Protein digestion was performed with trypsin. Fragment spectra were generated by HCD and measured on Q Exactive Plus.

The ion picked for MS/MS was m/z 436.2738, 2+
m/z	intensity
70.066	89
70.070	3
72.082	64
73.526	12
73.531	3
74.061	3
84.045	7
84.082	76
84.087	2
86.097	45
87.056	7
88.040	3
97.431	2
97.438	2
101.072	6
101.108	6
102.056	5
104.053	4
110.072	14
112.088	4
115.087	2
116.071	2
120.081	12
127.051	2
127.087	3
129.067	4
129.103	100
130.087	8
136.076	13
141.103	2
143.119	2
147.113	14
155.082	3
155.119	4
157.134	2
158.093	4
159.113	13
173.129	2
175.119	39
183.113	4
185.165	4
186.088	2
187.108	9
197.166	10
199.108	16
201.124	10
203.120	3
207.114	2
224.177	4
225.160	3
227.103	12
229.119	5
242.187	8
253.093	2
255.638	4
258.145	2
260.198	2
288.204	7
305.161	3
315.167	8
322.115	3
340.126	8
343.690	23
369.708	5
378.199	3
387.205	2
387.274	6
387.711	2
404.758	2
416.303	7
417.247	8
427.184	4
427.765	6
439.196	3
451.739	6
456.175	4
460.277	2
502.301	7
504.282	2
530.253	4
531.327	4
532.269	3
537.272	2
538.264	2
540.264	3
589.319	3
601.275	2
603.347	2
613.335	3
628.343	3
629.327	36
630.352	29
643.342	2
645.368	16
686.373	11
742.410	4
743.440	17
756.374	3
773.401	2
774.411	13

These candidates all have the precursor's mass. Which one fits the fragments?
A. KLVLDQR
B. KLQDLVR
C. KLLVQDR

Answer: B
Series b and y, matched ions: 4 for A, 6 for B and 4 for C.

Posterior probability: 0.90
Assignments: 72.08: imm V, 84.05: imm Q-NH3, 84.08: imm K-NH3, 86.10: imm L/I, 88.04: imm D, 101.07: imm Q, 101.11: a1+, 112.09: imm R-NH3, 158.09: y1-NH3+, 175.12: y1+, 224.18: b2-H2O+, 225.16: b2-NH3+, 242.19: b2+, 387.27: y3+, 427.77: p-NH3++, 502.30: y4+, 613.34: y5-NH3+, 630.35: y5+, 743.44: y6+